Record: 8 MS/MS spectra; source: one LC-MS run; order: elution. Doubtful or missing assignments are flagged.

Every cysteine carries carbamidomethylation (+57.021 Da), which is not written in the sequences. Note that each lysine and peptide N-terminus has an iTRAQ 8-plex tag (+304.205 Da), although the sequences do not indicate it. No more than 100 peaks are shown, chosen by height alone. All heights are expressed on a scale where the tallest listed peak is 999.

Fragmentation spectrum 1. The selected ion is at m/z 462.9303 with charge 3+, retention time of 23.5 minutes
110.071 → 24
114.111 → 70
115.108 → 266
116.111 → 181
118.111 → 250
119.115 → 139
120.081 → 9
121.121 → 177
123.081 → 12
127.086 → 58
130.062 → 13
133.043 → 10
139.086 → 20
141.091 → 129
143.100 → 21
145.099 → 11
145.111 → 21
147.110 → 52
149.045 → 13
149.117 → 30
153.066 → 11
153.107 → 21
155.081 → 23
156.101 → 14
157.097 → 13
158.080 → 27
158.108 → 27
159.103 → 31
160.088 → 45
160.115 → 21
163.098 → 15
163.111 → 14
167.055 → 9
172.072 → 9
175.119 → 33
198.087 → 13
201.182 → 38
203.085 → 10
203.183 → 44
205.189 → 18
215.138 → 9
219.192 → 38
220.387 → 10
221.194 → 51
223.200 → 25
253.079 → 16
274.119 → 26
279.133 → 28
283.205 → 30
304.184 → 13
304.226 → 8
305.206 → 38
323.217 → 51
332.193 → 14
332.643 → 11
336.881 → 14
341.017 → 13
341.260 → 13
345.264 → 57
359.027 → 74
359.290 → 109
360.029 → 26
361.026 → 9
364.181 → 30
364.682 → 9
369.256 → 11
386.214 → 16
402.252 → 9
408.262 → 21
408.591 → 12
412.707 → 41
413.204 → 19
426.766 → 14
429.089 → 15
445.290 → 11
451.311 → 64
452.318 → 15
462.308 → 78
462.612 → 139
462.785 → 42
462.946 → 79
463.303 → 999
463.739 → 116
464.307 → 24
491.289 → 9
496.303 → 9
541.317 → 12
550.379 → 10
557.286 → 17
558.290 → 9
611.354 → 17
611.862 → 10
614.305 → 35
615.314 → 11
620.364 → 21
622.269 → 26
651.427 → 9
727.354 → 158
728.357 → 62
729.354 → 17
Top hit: no peptide assigned

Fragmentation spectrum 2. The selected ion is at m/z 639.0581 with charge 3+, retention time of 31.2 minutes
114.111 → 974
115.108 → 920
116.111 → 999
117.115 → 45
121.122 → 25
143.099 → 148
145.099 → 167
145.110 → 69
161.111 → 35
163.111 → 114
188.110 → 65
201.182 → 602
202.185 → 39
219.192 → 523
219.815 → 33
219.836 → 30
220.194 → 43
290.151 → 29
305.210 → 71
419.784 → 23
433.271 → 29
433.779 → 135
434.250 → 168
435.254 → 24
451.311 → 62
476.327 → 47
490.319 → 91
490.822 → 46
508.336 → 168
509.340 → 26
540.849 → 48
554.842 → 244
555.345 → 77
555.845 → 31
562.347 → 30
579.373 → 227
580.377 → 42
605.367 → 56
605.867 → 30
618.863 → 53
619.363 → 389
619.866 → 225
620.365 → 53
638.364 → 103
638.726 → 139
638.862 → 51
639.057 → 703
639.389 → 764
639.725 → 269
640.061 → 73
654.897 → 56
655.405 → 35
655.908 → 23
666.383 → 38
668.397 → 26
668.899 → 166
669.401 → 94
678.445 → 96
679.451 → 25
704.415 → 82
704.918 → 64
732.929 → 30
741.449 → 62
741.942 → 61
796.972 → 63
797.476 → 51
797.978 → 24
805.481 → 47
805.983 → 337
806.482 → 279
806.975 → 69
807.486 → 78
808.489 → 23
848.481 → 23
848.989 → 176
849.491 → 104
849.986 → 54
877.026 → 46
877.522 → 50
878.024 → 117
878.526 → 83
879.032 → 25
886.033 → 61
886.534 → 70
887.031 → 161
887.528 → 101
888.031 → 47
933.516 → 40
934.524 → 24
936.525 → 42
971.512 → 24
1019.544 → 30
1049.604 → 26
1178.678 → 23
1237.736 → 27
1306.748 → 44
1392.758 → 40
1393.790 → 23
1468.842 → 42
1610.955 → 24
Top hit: EKLEEVAGK
Confidence: very strong
Peak identities: 114.111 reporter ion, 115.108 reporter ion, 116.111 reporter ion, 117.115 reporter ion, 121.122 reporter ion, 305.210 intact tag, 433.779 b2++, 434.250 b1, 435.254 b1 isotope, 451.311 y1, 490.319 b3++, 490.822 b3++ isotope, 508.336 y2, 509.340 y2 isotope, 554.842 b4++, 555.345 b4++ isotope, 555.845 b4++ 2nd isotope, 562.347 y3-NH3, 579.373 y3, 580.377 y3 isotope, 619.363 b5++, 619.866 b5++ isotope, 620.365 b5++ 2nd isotope, 639.057 precursor+++, 639.389 precursor+++ isotope, 639.725 precursor+++ 2nd isotope, 640.061 precursor+++ 3rd isotope, 668.899 b6++, 669.401 b6++ isotope, 678.445 y4, 679.451 y4 isotope, 704.415 b7++, 704.918 b7++ isotope, 732.929 b8++, 741.449 y8++, 936.525 y6, 1049.604 y7, 1237.736 b5

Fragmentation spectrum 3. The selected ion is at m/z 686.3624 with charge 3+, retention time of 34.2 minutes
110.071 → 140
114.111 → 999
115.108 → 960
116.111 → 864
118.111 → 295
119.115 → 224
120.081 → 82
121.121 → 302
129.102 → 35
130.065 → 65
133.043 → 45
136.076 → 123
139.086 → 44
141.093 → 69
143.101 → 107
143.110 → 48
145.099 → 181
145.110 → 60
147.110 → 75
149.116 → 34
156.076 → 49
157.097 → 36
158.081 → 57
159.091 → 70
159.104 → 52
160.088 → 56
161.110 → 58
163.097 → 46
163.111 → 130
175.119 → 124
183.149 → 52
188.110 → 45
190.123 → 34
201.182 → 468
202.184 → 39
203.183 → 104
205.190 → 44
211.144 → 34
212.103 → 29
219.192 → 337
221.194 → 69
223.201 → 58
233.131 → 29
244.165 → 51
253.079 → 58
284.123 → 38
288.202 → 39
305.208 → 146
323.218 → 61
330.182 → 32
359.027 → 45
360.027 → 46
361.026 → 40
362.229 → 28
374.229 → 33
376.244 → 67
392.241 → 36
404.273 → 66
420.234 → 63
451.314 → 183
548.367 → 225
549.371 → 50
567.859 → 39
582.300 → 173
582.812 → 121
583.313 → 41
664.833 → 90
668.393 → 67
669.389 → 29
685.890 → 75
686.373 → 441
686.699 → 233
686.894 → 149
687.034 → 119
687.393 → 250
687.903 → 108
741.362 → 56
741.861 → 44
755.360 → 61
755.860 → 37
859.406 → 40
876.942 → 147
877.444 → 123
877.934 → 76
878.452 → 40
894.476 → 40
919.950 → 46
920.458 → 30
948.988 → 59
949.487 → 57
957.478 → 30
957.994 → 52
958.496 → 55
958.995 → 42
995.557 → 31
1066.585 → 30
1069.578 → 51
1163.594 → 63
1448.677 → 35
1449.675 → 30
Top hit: SAFRPNADWCPK
Confidence: moderate
Peak identities: 114.111 reporter ion, 115.108 reporter ion, 116.111 reporter ion, 118.111 reporter ion, 119.115 reporter ion, 121.121 reporter ion, 133.043 imm. C(cam), 159.091 imm. W, 305.208 intact tag, 392.241 b1, 451.314 y1, 548.367 y2, 549.371 y2 isotope, 582.300 b8++, 755.360 b10++, 755.860 b10++ isotope, 894.476 y4, 1163.594 b8

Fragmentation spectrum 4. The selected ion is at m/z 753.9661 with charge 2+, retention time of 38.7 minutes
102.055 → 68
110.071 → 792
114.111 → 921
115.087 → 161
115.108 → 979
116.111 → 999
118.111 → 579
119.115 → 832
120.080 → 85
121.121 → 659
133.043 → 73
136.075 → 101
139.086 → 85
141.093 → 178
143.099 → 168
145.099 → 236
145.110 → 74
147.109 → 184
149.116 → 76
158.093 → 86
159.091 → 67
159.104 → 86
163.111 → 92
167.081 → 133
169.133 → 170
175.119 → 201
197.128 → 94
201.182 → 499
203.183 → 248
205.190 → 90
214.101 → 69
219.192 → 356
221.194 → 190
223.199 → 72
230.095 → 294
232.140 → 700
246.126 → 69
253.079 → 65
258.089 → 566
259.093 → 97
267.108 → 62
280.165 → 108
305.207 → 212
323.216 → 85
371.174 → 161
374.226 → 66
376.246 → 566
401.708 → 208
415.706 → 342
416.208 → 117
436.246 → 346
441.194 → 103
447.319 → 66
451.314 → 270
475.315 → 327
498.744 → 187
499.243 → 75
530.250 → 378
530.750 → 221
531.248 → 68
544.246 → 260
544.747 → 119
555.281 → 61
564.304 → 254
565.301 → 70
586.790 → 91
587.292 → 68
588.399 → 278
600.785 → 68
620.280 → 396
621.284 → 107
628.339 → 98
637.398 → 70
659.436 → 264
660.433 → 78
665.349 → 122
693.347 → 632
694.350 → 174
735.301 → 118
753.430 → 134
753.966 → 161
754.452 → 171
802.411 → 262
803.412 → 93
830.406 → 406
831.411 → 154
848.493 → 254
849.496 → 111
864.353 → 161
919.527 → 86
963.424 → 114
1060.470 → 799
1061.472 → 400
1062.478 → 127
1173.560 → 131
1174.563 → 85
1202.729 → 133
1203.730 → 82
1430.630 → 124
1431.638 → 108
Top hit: AVLAPNWK
Confidence: moderate
Peak identities: 114.111 reporter ion, 115.108 reporter ion, 116.111 reporter ion, 118.111 reporter ion, 119.115 reporter ion, 121.121 reporter ion, 159.091 imm. W, 376.246 b1, 447.319 a2, 451.314 y1, 475.315 b2, 588.399 b3, 637.398 y2, 659.436 b4, 660.433 b4 isotope, 753.966 precursor++, 848.493 y4, 849.496 y4 isotope, 919.527 y5

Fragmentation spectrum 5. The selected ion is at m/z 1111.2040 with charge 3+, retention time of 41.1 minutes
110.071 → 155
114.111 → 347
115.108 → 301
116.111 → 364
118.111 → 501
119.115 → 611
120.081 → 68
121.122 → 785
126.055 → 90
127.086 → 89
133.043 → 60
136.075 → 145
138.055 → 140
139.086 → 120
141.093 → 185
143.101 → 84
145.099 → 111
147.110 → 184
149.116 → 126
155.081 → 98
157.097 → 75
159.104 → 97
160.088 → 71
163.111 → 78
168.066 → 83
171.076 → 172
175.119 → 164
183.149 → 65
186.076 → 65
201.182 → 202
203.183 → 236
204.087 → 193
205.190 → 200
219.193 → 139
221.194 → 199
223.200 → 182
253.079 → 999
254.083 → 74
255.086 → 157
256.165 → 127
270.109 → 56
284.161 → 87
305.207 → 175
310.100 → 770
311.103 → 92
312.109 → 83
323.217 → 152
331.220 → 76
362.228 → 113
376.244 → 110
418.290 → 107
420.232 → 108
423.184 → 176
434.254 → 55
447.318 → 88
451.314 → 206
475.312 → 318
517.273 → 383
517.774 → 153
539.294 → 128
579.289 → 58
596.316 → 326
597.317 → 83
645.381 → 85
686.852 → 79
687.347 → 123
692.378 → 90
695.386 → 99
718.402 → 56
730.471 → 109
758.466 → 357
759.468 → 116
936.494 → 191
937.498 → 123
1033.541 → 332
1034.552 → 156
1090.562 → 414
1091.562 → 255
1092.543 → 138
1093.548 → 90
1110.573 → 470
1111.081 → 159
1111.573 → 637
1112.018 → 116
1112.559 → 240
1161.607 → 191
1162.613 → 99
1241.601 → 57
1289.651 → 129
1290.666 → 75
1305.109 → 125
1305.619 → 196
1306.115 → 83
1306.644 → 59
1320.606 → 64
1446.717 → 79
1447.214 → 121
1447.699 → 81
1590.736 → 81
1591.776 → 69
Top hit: unidentified

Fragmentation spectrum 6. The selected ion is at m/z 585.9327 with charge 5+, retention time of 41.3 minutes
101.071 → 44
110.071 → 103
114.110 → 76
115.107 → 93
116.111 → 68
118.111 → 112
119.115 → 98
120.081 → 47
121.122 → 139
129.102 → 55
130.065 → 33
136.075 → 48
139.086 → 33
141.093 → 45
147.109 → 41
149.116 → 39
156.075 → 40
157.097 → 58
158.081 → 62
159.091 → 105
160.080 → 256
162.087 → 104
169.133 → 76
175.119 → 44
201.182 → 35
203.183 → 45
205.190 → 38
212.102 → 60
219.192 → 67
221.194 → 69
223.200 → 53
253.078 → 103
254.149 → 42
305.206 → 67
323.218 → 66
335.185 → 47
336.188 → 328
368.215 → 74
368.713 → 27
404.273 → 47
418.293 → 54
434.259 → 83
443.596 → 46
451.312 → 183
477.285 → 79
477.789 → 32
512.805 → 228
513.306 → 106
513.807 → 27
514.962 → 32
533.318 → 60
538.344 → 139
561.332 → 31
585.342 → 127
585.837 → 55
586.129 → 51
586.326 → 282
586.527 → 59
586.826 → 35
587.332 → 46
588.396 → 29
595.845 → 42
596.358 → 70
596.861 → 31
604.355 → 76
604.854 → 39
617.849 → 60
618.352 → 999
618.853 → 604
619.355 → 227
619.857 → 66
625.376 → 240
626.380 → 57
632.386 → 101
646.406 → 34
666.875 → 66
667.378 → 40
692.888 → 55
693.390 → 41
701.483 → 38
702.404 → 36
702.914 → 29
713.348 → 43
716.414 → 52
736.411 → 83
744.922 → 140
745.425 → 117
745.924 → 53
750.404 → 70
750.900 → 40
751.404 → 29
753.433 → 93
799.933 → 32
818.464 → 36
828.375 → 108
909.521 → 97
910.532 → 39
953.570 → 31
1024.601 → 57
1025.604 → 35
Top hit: no peptide assigned

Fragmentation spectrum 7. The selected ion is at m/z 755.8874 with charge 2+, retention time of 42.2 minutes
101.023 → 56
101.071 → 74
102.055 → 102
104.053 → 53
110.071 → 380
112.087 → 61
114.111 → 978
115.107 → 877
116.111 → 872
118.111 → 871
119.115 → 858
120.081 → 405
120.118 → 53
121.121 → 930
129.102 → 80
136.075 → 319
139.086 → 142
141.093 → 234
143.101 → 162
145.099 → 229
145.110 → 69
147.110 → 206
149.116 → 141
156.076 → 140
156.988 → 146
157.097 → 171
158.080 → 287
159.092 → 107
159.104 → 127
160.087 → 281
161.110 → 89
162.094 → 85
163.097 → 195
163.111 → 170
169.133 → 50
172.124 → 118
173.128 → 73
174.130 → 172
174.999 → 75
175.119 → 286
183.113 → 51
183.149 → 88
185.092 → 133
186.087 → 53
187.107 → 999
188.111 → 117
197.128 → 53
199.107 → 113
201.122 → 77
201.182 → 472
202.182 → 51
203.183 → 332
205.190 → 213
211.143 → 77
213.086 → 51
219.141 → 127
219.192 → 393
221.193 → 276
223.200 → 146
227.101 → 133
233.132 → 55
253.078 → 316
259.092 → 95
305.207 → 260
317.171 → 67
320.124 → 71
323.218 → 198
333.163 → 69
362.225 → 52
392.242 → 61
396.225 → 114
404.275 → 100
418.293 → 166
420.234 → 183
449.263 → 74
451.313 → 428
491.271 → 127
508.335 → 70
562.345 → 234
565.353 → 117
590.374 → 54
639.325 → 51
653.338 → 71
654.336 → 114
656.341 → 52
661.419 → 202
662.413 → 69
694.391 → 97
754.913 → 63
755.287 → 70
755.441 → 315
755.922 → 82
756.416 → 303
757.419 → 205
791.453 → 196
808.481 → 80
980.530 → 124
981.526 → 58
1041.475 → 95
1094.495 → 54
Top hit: SGIVFGDAEGSPA
Confidence: moderate
Peak identities: 102.055 imm. E, 114.111 reporter ion, 115.107 reporter ion, 116.111 reporter ion, 118.111 reporter ion, 119.115 reporter ion, 120.118 reporter ion, 121.121 reporter ion, 187.107 y2, 188.111 y2 isotope, 392.242 b1, 449.263 b2, 562.345 b3, 661.419 b4, 808.481 b5, 980.530 b7, 981.526 b7 isotope

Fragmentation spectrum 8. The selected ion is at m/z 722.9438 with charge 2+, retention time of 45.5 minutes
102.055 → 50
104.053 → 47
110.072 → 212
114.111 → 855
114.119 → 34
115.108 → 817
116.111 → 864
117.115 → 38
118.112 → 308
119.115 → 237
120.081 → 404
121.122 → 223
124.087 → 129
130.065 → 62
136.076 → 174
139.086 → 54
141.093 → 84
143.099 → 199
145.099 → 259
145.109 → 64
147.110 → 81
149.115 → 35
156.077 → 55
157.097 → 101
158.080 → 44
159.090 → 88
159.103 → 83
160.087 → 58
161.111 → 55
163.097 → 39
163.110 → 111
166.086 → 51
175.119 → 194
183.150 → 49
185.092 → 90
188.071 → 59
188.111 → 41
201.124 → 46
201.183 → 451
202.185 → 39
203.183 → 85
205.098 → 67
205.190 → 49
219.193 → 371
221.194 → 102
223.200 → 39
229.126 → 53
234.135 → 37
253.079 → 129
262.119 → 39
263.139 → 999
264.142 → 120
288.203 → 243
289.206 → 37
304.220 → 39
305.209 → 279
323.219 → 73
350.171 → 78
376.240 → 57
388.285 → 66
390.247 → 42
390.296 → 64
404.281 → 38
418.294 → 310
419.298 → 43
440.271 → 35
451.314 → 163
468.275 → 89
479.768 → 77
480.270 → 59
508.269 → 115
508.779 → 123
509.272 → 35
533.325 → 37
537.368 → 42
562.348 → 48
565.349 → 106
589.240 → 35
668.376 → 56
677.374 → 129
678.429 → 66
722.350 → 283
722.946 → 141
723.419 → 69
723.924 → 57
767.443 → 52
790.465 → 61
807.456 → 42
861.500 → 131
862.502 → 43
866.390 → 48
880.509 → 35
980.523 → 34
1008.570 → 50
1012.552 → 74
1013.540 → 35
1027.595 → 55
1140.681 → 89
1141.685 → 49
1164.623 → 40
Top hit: LFIVCGK
Confidence: moderate
Peak identities: 114.111 reporter ion, 114.119 reporter ion, 115.108 reporter ion, 116.111 reporter ion, 117.115 reporter ion, 118.112 reporter ion, 119.115 reporter ion, 121.122 reporter ion, 390.296 a1, 418.294 b1, 419.298 b1 isotope, 451.314 y1, 537.368 a2, 668.376 y3, 722.946 precursor++, 767.443 y4, 880.509 y5, 1027.595 y6

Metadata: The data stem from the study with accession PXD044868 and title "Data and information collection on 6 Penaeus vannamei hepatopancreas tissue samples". Species: Penaeus vannamei. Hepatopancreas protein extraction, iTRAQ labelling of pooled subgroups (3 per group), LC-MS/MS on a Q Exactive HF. Sample conditions: material: hepatopancreas; treatment: white spot syndrome virus infection; time: 12 h post infection. The protein sample was treated with trypsin for digestion. Which instrument? Q Exactive HF.